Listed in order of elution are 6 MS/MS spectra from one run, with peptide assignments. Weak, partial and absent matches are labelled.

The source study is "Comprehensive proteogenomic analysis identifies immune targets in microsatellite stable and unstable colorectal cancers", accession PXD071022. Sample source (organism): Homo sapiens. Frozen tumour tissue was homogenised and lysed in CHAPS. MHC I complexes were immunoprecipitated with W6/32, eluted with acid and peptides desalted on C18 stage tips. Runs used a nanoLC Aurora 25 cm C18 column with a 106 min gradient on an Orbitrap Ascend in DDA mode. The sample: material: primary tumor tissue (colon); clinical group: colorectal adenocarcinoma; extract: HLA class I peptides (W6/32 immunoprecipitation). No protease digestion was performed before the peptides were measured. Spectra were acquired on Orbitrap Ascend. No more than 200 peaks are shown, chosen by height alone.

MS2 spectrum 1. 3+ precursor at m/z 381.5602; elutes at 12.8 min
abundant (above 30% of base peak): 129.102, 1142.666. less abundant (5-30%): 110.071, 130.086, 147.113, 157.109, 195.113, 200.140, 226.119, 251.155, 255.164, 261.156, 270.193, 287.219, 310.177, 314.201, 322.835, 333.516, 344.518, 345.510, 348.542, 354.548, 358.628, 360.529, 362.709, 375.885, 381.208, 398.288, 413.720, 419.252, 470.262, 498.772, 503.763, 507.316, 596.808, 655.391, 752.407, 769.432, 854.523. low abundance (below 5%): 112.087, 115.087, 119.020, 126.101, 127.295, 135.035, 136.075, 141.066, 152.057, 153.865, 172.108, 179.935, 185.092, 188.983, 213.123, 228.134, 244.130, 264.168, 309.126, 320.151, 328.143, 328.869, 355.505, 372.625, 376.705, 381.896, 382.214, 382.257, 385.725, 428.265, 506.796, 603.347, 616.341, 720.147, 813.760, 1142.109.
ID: RLKEGANINK
Match confidence: almost certain
PTMs: none | Molecular formula: C48H87N17O15 | Theoretical neutral mass: 1141.6568 Da | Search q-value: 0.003 | Residues whose order the peaks leave open: R1-L2, G5-A6
Fragment matches: y1 (147.113), y2 (261.156), y6 (616.341), b2 (270.193), b3 (398.288), b4^2 (264.168), b6 (655.391), b7 (769.432), y1-H2O (129.102), y1-NH3 (130.086), y2-NH3 (244.130), b4-H2O^2 (255.164), b7-NH3 (752.407), b7-NH3^2 (376.705), prec-NH3^3 (375.885), prec (1142.666), immonium R-NH3 (112.087)

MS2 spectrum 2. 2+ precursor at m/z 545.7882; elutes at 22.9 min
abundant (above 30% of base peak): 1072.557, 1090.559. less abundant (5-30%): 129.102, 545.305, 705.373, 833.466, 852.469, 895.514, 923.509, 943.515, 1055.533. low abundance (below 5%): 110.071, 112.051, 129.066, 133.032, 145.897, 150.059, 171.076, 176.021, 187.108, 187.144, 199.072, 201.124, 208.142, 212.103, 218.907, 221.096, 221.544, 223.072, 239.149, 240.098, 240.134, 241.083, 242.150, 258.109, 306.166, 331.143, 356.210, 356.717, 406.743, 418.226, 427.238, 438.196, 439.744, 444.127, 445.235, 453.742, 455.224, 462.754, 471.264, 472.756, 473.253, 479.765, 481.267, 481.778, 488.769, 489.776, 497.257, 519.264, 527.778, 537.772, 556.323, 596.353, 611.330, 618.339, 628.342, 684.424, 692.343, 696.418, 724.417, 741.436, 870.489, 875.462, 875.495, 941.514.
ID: EQKSRIQAM
Match confidence: almost certain
PTMs: none | Molecular formula: C44H79N15O15S | Theoretical neutral mass: 1089.5601 Da | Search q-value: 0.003 | Organism: Homo sapiens | Residues whose order the peaks leave open: R5-Q7
Fragment matches: y1 (150.059), y2 (221.096), y5 (618.339), y6 (705.373), y7 (833.466), y8^2 (481.267), b2 (258.109), b7 (870.489), b8 (941.514), b8^2 (471.264), y3-H2O (331.143), y8-H2O (943.515), y8-NH3^2 (472.756), b2-H2O (240.098), b2-NH3 (241.083), b4-H2O (455.224), b5-H2O (611.330), b5-H2O^2 (306.166), b6-H2O (724.417), b7-H2O (852.469), b8-H2O (923.509), b8-NH3^2 (462.754)

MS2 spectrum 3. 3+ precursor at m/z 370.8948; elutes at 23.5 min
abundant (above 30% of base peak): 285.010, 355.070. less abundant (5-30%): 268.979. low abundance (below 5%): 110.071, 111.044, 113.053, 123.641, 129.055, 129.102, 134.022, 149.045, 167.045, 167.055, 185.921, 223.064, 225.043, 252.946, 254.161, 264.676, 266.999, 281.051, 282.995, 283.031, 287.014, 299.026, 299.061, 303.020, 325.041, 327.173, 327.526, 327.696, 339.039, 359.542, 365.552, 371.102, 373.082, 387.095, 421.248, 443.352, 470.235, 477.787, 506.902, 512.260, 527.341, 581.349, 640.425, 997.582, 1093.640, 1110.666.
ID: unknown

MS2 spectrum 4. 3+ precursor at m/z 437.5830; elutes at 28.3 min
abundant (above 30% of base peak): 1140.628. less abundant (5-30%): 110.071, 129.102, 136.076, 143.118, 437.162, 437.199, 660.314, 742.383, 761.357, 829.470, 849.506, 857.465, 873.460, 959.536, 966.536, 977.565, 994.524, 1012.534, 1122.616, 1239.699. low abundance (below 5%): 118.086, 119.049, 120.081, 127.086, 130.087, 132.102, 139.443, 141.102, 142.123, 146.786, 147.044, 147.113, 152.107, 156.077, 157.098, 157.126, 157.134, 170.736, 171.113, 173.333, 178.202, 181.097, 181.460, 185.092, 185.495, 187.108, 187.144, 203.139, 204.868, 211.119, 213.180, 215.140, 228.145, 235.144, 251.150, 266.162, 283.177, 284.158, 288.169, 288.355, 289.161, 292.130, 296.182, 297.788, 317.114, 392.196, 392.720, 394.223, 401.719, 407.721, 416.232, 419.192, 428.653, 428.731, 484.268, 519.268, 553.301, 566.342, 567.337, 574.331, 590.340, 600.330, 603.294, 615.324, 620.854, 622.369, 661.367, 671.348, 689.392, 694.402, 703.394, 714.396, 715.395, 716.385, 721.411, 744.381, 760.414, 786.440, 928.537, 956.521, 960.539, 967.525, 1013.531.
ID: AVYQARPQLHK
Match confidence: almost certain
PTMs: none | Molecular formula: C59H95N19O15 | Theoretical neutral mass: 1309.7255 Da | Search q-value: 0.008 | Organism: Homo sapiens | Residues whose order the peaks leave open: A5-R6, P7-H10
Fragment matches: y1 (147.113), y5 (622.369), y7 (849.506), y8 (977.565), y9 (1140.628), y10 (1239.699), b2 (171.113), y1-H2O (129.102), y1-NH3 (130.087), y2-H2O (266.162), a2 (143.118), internal AR (228.145), internal LH (251.150), internal YQ (292.130), internal YQAR (519.268), immonium H (110.071), immonium Y (136.076)

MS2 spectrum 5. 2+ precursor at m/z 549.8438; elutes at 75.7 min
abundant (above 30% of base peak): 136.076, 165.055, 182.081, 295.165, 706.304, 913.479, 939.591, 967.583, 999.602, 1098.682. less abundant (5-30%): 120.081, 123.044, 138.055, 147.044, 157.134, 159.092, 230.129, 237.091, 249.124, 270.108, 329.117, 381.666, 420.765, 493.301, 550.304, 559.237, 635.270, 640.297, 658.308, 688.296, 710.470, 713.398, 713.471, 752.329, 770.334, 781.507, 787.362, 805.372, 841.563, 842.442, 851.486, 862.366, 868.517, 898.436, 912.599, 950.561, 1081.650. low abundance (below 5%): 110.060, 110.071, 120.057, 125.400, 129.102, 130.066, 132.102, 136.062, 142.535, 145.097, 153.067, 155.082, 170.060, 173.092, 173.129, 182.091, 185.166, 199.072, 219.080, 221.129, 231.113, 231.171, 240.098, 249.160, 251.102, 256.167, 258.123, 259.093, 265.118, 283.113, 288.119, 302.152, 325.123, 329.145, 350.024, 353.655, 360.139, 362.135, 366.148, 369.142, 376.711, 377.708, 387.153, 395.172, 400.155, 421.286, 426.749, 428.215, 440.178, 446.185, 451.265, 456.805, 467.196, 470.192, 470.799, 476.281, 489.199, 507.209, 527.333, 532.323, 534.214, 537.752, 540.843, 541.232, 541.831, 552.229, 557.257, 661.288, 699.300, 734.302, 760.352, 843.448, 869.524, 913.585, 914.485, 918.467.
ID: WAKLRNVVL
Match confidence: highly likely
PTMs: none | Molecular formula: C52H87N15O11 | Theoretical neutral mass: 1097.6709 Da | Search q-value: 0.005 | Organism: Homo sapiens | Residues whose order the peaks leave open: L4-V7
Fragment matches: y1 (132.102), y2 (231.171), y6 (713.471), y7 (841.563), y7^2 (421.286), y8 (912.599), y8^2 (456.805), b2 (258.123), b7 (868.517), b8 (967.583), b6-NH3^2 (376.711), b7-NH3 (851.486), b8-NH3 (950.561), a2 (230.129), a8 (939.591), prec-H2O^2 (540.843), prec (1098.682), immonium W (159.092), b7 13C (869.524)
Another precursor seems to contribute: ATDYTFAM[+15.9949]Y, 2+, precursor 549.73. Ions: b2 (173.092), y1 (182.081), b3 (288.119), y2 (329.117), y3 (400.155), b5 (552.229), b6 (699.300), b7 (770.334)

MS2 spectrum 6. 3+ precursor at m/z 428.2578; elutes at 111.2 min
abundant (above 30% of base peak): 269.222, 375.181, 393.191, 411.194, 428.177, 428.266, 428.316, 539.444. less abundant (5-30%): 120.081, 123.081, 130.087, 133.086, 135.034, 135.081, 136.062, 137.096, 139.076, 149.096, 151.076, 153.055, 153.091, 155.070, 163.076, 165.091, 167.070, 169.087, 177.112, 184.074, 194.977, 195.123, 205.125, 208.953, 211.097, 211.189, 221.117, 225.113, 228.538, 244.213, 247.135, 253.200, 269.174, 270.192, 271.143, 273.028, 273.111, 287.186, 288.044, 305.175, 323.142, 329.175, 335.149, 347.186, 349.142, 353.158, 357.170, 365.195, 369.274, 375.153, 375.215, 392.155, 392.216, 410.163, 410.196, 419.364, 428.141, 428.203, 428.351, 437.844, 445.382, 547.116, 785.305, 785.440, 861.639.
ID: unassigned